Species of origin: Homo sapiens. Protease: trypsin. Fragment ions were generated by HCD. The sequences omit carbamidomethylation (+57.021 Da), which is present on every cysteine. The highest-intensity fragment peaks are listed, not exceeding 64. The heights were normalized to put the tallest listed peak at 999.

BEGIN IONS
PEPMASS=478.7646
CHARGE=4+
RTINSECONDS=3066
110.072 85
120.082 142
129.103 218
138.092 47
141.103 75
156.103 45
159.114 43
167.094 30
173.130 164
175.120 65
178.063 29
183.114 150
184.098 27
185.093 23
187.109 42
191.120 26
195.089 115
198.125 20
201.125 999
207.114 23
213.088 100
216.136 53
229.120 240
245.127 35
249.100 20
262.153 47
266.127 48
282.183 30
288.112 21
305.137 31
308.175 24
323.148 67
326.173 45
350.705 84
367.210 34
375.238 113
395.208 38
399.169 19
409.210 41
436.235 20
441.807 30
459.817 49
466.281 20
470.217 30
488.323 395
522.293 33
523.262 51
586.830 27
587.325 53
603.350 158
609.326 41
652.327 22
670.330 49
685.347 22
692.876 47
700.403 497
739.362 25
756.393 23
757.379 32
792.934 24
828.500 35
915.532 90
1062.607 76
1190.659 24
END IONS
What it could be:
1. N[Deamidated]LVSLGHQFSKPDIISR (99%)
PTMs: deamidation on N1 | Elemental formula: C85H138N24O26 | Calculated monoisotopic mass: 1911.0214 Da | Cleavages seen: 13 of 16 | Protein match: Zinc finger imprinted 2 (ZIM2, Q9NZV7) | Protein positions: 211-227 | Neutral mass: 1911.029 Da
Ions assigned:
- y1, 175.12
- y2, 262.15
- y3, 375.24
- y4, 488.32
- y5, 603.35
- y6, 700.40
- y6²⁺, 350.71
- y7, 828.50
- y8, 915.53
- y9, 1062.61
- y10, 1190.66
- y12²⁺, 692.88
- y14²⁺, 792.93
- b2, 229.12
- y2-NH3, 245.13
- y10-H2O²⁺, 586.83
- y10-NH3²⁺, 587.33
- a2, 201.13
- VS-CO internal, 159.11
- GH-CO internal, 167.09
- PD-CO internal, 185.09
- VS internal, 187.11
- GH internal, 195.09
- SK-H2O internal, 198.13
- PD internal, 213.09
- SK internal, 216.14
- HQ internal, 266.13
- LGH internal, 308.18
- GHQ internal, 323.15
- PDI internal, 326.17
- SLGH internal, 395.21
- LGHQ internal, 436.24
- GHQF internal, 470.22
- Imm-H, 110.07
- Imm-F, 120.08